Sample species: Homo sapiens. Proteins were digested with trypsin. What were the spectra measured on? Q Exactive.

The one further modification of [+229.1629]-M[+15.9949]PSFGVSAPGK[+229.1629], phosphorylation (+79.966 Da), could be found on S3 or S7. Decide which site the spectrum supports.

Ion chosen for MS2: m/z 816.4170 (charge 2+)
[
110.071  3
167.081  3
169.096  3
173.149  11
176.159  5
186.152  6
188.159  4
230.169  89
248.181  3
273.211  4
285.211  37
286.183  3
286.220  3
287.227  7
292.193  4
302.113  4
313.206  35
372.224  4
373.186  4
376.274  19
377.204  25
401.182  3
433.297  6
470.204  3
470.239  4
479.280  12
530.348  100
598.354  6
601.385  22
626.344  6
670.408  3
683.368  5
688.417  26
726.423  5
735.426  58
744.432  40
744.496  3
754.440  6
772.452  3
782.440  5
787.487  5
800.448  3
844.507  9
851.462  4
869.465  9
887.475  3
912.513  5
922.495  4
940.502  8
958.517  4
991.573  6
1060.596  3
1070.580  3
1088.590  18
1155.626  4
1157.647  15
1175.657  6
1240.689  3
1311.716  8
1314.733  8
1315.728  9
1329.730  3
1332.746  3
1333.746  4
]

Modified at S3: [+229.1629]-M[+15.9949]PS[+79.9663]FGVSAPGK[+229.1629]. Take y(5) at 688.417, y(7) at 844.507 and y(8) at 991.573: this evidence fits S3 and not S7.

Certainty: high, 99%
Peak assignments:
376.274 → y(1)
433.297 → y(2)
530.348 → y(3)
601.385 → y(4)
688.417 → y(5)
787.487 → y(6)
844.507 → y(7)
991.573 → y(8)
377.204 → b(1)
670.408 → y(5)-18
1060.596 → y(9)-98
1157.647 → y(10)-98
230.169 → intact tag